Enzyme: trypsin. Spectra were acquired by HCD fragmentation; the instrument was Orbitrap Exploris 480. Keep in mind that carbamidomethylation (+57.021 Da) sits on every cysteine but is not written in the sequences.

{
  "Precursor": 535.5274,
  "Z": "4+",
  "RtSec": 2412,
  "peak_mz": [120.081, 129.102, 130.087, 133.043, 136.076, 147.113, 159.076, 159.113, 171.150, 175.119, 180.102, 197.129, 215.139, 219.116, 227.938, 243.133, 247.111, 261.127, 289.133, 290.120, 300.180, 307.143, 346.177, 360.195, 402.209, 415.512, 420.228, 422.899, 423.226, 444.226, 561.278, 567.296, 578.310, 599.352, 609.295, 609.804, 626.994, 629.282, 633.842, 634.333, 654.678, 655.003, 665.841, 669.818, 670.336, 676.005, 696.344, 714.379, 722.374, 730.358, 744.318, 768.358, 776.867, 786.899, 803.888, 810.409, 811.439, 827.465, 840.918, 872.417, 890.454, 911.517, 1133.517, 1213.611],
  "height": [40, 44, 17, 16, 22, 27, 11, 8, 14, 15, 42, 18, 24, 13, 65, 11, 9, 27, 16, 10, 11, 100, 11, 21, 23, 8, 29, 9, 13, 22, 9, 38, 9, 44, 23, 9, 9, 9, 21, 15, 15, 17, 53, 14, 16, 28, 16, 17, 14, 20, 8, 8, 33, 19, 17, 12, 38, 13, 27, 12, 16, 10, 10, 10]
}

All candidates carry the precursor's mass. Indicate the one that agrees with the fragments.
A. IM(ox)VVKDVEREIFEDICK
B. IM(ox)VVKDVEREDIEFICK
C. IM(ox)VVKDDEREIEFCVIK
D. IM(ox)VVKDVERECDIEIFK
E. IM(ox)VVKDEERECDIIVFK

B, peptide IM(ox)VVKDVEREDIEFICK.

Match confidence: 0.99
What each peak is: 120.081 F immonium; 129.102 y1-H2O; 130.087 y1-NH3; 133.043 C(cam) immonium; 147.113 y1; 197.129 b2-CH4SO; 215.139 internal-IE-CO; 219.116 internal-M(ox)V-CO; 243.133 internal-IE; 247.111 internal-M(ox)V; 261.127 b2; 289.133 y2-H2O; 290.120 y2-NH3; 307.143 y2; 346.177 internal-M(ox)VV; 360.195 b3; 420.228 y3; 444.226 b11³⁺; 567.296 y4; 626.994 y15³⁺; 665.841 b11²⁺; 669.818 y10²⁺; 676.005 y16³⁺; 696.344 y5; 722.374 b12²⁺; 768.358 y12-NH3²⁺; 776.867 y12²⁺; 786.899 b13²⁺; 840.918 y13²⁺; 890.454 y14²⁺